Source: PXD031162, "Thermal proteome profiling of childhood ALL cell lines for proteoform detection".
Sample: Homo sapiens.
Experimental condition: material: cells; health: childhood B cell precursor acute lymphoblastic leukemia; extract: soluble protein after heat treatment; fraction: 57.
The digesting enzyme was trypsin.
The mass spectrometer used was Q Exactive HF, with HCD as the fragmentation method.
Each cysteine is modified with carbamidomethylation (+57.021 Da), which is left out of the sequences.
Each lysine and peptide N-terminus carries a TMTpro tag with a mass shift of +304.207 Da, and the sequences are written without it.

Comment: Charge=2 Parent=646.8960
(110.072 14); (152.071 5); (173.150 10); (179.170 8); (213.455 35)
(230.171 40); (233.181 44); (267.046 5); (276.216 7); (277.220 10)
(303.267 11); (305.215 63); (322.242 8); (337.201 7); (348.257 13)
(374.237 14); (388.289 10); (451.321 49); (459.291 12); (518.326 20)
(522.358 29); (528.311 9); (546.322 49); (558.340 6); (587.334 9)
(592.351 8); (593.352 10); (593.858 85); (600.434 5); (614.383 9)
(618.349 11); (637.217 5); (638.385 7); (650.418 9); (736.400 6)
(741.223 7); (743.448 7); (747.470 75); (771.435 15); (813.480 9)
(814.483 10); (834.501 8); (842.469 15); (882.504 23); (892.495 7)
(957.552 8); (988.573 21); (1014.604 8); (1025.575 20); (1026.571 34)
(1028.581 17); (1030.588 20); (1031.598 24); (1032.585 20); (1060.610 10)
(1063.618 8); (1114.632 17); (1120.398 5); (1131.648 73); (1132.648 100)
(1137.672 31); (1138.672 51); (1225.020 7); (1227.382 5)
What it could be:
1) PGSPQAK 98%
PTMs: only the fixed ones
Chemical formula: C45[13C]14H99N11[15N]4O16
Calculated monoisotopic mass: 1291.7745 Da
Error: +2.3 ppm
Share of listed intensity explained: 29%
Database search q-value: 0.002
Protein match: Nuclear pore complex protein Nup214 (NUP214, P35658)
Location: 676-682
Species: Homo sapiens
Measured neutral mass: 1291.777 Da
Stretches of unproven order: P1-G2
Peak annotations: {"y4": 747.470, "cleaved tag": 305.215, "y1": 451.321, "b3": 546.322, "y2": 522.358, "a3": 518.326, "b6": 842.469, "b5": 771.435, "y4++": 374.237, "b2": 459.291, "y3": 650.418, "b3-H2O": 528.311, "y5": 834.501, "precursor-NH3++": 638.385}